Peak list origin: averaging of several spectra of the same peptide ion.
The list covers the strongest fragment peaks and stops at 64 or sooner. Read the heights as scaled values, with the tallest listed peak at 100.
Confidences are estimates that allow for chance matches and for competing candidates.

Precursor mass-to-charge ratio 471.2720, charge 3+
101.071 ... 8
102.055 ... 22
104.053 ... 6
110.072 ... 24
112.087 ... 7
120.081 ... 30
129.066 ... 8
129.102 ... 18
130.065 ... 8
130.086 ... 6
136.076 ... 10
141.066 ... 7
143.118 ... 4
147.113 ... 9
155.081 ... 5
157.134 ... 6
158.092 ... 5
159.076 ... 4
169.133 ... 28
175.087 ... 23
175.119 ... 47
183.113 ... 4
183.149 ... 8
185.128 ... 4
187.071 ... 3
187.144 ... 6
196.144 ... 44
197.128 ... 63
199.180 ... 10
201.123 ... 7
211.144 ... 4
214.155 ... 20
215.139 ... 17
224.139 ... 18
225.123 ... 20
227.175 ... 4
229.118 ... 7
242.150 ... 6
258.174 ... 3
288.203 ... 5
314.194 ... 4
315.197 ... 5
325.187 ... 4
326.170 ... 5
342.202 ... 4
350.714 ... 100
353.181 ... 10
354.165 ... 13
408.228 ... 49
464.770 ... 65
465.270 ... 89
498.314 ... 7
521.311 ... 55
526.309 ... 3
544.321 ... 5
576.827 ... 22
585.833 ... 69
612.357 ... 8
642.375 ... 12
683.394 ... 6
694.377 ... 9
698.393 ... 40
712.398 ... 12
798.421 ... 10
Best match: QLELLDANAIRR
Confidence: high, 99%
Lower-ranked matches: none close
Modifications: none; Chemical formula: C60H106N20O19; Theoretical neutral mass: 1410.7943 Da; Intensity explained: 65%; From protein: Gamma-glutamylputrescine oxidoreductase (puuB, P37906); Location: 151-162; Order not shown by the fragments: A9-R11
Fragment matches:
101.071 ... 8 = a1
102.055 ... 22 = Imm-E
104.053 ... 6 = ?
110.072 ... 24 = ?
112.087 ... 7 = Imm-R-NH3
120.081 ... 30 = ?
129.066 ... 8 = ?
129.102 ... 18 = ?
130.065 ... 8 = ?
130.086 ... 6 = ?
136.076 ... 10 = ?
141.066 ... 7 = ?
143.118 ... 4 = ?
147.113 ... 9 = ?
155.081 ... 5 = ?
157.134 ... 6 = internal AI-CO
158.092 ... 5 = y1-NH3
159.076 ... 4 = internal DA-CO
169.133 ... 28 = ?
175.087 ... 23 = ?
175.119 ... 47 = y1
183.113 ... 4 = ?
183.149 ... 8 = ?
185.128 ... 4 = internal AI
187.071 ... 3 = internal DA
187.144 ... 6 = ?
196.144 ... 44 = ?
197.128 ... 63 = ?
199.180 ... 10 = internal LL-CO
201.123 ... 7 = internal LD-CO
211.144 ... 4 = ?
214.155 ... 20 = a2
215.139 ... 17 = ?
224.139 ... 18 = b2-H2O
225.123 ... 20 = b2-NH3
227.175 ... 4 = internal LL
229.118 ... 7 = internal LD
242.150 ... 6 = b2
258.174 ... 3 = y4^2
288.203 ... 5 = ?
314.194 ... 4 = y2-NH3
315.197 ... 5 = y5^2
325.187 ... 4 = ?
326.170 ... 5 = ?
342.202 ... 4 = y6-NH3^2
350.714 ... 100 = y6^2
353.181 ... 10 = b3-H2O
354.165 ... 13 = b3-NH3
408.228 ... 49 = y7^2
464.770 ... 65 = y8^2
465.270 ... 89 = precursor-H2O^3
498.314 ... 7 = y4-NH3
521.311 ... 55 = y9^2
526.309 ... 3 = ?
544.321 ... 5 = ?
576.827 ... 22 = y10-H2O^2
585.833 ... 69 = y10^2
612.357 ... 8 = y5-NH3
642.375 ... 12 = y11^2
683.394 ... 6 = y6-NH3
694.377 ... 9 = b6-H2O
698.393 ... 40 = ?
712.398 ... 12 = ?
798.421 ... 10 = y7-NH3

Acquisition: Species sampled: Escherichia coli. Which fragmentation method? HCD.